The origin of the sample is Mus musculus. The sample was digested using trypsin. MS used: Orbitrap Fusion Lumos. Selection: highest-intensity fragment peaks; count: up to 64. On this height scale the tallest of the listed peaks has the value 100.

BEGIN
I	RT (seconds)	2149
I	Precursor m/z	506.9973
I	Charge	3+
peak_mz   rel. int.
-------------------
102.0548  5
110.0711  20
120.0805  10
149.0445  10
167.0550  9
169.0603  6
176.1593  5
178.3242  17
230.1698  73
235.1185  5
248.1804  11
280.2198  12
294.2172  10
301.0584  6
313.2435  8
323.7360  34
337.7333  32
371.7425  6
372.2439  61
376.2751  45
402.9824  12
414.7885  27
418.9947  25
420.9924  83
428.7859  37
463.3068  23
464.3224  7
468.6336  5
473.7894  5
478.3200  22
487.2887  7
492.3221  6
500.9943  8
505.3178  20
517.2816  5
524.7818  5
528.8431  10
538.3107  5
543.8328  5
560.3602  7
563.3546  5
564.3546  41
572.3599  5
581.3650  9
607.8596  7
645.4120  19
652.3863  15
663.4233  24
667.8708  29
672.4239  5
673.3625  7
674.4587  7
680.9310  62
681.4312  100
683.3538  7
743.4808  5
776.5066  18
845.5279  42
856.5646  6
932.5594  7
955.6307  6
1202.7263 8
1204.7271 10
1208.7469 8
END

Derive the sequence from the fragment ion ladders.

The neutral mass calculated from the precursor m/z 506.9973 and charge 3+ is 1517.970 Da.

Reading the y ions from the C-terminus, with water plus a proton (19.018) as the start:
y1 376.2751: +357.2573 = K(+229.16)
y2 463.3068: +87.0317 = S
y3 564.3546: +101.0478 = T
y4 663.4233: +99.0687 = V
y5 776.5066: +113.0833 = L/I
y6 845.5279: +69.0213 = S(-18.01)
y7 932.5594: +87.0315 = S
Step from the last y ion to MH+: 586.42 = K(+229.16) with the terminal +229.16

The b series goes from the N-terminus, and its starting value is a proton (1.007):
b2 674.4587: +673.4514 = a gap, perhaps K(+229.16) + S, after taking off the terminal +229.16
b3 743.4808: +69.0221 = S(-18.01)
b4 856.5646: +113.0838 = L/I
b5 955.6307: +99.0661 = V
Step from the last b ion to MH+ less water: 545.34 = a gap that this step does not resolve

The spectrum is assigned to (+229.16)-K(+229.16)SS(-18.01)LVTSK(+229.16), calculated mass 1517.975 Da. The masses do not tell L from I, so that choice is not read from the ladders.

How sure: very likely, 90%
Fragment annotation: 230.17 is tag ion | 294.22 is b1^2 | 337.73 is b2^2 | 372.24 is b3^2 | 376.28 is y1 | 428.79 is b4^2 | 463.31 is y2 | 478.32 is b5^2 | 500.99 is prec-H2O^3 | 528.84 is b6^2 | 563.35 is b7-H2O^2 | 564.35 is y3 | 572.36 is b7^2 | 645.41 is y4-H2O | 663.42 is y4 | 674.46 is b2 | 743.48 is b3 | 776.51 is y5 | 845.53 is y6 | 856.56 is b4 | 932.56 is y7 | 955.63 is b5